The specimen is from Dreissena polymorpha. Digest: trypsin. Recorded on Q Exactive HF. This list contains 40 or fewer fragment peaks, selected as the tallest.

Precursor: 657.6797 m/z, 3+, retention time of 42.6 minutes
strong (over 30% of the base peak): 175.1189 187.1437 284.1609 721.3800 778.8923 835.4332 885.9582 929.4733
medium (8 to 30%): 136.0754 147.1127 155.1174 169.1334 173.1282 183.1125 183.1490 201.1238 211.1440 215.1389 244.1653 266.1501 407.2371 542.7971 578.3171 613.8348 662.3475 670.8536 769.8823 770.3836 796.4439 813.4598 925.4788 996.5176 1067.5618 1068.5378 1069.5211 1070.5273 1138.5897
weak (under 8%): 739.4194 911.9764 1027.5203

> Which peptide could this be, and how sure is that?
  LSTLDTNAAAAEGPQLSRR (confidence 99%)

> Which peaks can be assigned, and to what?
{"a2+": 173.1282, "y1+": 175.1189, "b2-H2O+": 183.1125, "internal-TL-CO": 187.1437, "b2+": 201.1238, "internal-TL": 215.1389, "b3-H2O+": 284.1609, "y7++": 407.2371, "y10++": 542.7971, "y11++": 578.3171, "y12++": 613.8348, "y13-NH3++": 662.3475, "y13++": 670.8536, "y14++": 721.3800, "y6-NH3+": 739.4194, "y15-H2O++": 769.8823, "y15-NH3++": 770.3836, "y15++": 778.8923, "y7-NH3+": 796.4439, "y7+": 813.4598, "y16++": 835.4332, "y17++": 885.9582, "y8-NH3+": 925.4788, "y18++": 929.4733, "y9-NH3+": 996.5176, "y10-NH3+": 1067.5618, "y11-NH3+": 1138.5897}